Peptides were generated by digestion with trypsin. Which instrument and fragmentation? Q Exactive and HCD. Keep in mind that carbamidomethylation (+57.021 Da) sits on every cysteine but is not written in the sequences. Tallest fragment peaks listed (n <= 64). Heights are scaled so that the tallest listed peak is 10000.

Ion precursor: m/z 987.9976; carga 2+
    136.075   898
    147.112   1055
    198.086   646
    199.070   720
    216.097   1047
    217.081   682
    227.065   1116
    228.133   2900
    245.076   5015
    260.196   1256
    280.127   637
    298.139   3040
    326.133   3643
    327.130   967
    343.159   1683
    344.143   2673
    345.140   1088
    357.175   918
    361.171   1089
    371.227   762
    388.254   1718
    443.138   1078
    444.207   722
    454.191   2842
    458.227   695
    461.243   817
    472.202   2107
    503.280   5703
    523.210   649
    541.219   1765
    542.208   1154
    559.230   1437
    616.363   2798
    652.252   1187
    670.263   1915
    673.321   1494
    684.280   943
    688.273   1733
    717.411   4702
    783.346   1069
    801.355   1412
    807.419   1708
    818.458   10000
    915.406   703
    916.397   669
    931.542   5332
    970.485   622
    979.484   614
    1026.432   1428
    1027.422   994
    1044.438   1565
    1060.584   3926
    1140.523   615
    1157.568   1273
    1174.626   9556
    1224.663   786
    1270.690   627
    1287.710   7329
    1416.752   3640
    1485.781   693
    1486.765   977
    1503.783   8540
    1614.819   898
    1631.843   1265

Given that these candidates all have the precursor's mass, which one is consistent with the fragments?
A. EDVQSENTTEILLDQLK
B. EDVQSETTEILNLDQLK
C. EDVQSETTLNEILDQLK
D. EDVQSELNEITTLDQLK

D, namely EDVQSELNEITTLDQLK.

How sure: 0.99
Annotated peaks: 147.112 y1 | 260.196 y2 | 388.254 y3 | 503.280 y4 | 616.363 y5 | 717.411 y6 | 818.458 y7 | 931.542 y8 | 1060.584 y9 | 1174.626 y10 | 1287.710 y11 | 1416.752 y12 | 1503.783 y13 | 1631.843 y14 | 245.076 b2 | 344.143 b3 | 472.202 b4 | 559.230 b5 | 688.273 b6 | 801.355 b7 | 915.406 b8 | 1044.438 b9 | 371.227 y3-NH3 | 1270.690 y11-NH3 | 1485.781 y13-H2O | 1486.765 y13-NH3 | 1614.819 y14-NH3 | 807.419 y14-H2O++ | 227.065 b2-H2O | 326.133 b3-H2O | 454.191 b4-H2O | 541.219 b5-H2O | 542.208 b5-NH3 | 670.263 b6-H2O | 783.346 b7-H2O | 1026.432 b9-H2O | 1027.422 b9-NH3 | 217.081 a2 | 444.207 a4 | 979.484 precursor-NH3++ | 198.086 internal-QS-H2O | 216.097 internal-QS | 228.133 internal-VQ | 327.130 internal-QSE-H2O | 343.159 internal-DVQ | 345.140 internal-QSE | 357.175 internal-ELN